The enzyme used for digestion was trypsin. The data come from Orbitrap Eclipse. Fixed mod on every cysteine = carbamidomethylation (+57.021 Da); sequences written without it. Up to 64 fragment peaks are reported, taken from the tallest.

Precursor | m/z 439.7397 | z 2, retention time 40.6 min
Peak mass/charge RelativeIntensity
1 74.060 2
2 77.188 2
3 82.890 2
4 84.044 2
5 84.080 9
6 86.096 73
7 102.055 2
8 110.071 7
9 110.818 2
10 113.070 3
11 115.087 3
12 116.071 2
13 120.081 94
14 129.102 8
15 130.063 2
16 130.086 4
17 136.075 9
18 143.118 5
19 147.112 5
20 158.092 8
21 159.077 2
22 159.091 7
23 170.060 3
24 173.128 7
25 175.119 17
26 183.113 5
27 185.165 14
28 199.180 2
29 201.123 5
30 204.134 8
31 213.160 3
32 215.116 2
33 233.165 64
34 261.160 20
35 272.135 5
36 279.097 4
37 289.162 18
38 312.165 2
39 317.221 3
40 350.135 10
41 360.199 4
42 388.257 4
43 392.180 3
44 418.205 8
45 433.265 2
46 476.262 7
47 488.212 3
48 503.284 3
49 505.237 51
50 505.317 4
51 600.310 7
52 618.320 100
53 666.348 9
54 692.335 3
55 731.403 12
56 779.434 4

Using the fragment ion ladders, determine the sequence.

Since the precursor at m/z 439.7397 has charge 2+, its neutral mass is 877.465 Da.

We read the y series from the C-terminus, starting from water plus a proton (19.018):
y1 175.119: +156.101 = R
y? 289.162: +114.043 = a mass that would fit N, or G + G
y? 418.205: +129.043 = E
y? 505.237: +87.032 = S
y? 618.320: +113.083 = L/I
y? 731.403: +113.083 = L/I
How far from the last y ion to MH+? 147.07 = F

Sequence with mass gaps: FLLSE[114.043 Da]R. Each L may be isoleucine.

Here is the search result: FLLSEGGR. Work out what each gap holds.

- GG: calculated 114.043, observed 114.043
The whole peptide comes to 877.466 Da, against 877.465 measured.

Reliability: very high
Fragment matches:
- Imm-E-H2O, 84.044
- Imm-L/I, 86.096
- Imm-E, 102.055
- Imm-F, 120.081
- y1-NH3, 158.092
- int. LS-CO, 173.128
- y1, 175.119
- int. LS-H2O, 183.113
- int. LS, 201.123
- y2-NH3, 215.116
- a2, 233.165
- b2, 261.160
- y3-NH3, 272.135
- y3, 289.162
- y4, 418.205
- y5-NH3, 488.212
- y5, 505.237
- y6-H2O, 600.310
- y6, 618.320
- y7, 731.403